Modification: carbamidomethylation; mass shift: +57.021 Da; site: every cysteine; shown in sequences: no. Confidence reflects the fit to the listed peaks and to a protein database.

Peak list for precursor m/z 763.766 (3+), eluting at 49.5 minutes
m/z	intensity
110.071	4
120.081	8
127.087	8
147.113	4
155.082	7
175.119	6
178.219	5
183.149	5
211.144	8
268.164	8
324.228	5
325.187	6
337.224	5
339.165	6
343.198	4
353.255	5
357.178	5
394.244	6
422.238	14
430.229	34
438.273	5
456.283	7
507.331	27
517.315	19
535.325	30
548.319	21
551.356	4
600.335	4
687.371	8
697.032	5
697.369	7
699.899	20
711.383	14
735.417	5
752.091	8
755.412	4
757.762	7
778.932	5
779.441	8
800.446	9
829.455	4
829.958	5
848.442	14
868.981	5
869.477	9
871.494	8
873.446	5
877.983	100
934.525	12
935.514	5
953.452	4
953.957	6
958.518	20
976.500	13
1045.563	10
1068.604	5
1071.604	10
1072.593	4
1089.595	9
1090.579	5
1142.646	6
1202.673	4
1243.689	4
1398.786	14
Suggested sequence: GPGPLLPTSAPVLLQHYPLYR (near certain)
Share of listed intensity explained: 65%; Bonds covered: 13 of 20; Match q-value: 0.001; Specificity: one end was not made by the enzyme
Peak annotations: imm(H) = 110.071; a2 = 127.087; b2 = 155.082; y1 = 175.119; PL-CO internal = 183.149; PL internal = 211.144; GPL internal = 268.164; PLL internal = 324.228; PTSA internal = 357.178; a5 = 394.244; b5 = 422.238; a6 = 507.331; b6-H2O = 517.315; b6 = 535.325; y4 = 548.319; PVLLQ internal = 551.356; y11++ = 699.899; y5 = 711.383; y12++ = 735.417; precursor-H2O+++ = 757.762; y13++ = 778.932; y13++ isotope = 779.441; y14++ = 829.455; y14++ isotope = 829.958; y6 = 848.442; y15-H2O++ = 868.981; y15-NH3++ = 869.477; b17++ = 871.494; y15++ = 877.983; y16++ = 934.525; y7 = 976.500; y9 = 1202.673; y11 = 1398.786

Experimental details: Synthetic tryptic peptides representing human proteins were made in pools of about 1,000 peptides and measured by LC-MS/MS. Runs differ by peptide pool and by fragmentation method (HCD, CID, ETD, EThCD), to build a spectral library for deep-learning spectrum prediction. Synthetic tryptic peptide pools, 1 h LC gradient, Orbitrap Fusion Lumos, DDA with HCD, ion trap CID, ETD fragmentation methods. Recorded for this sample: run type: standard; material: synthetic tryptic peptide pool. Dissociation method: HCD. Source: synthetic peptides.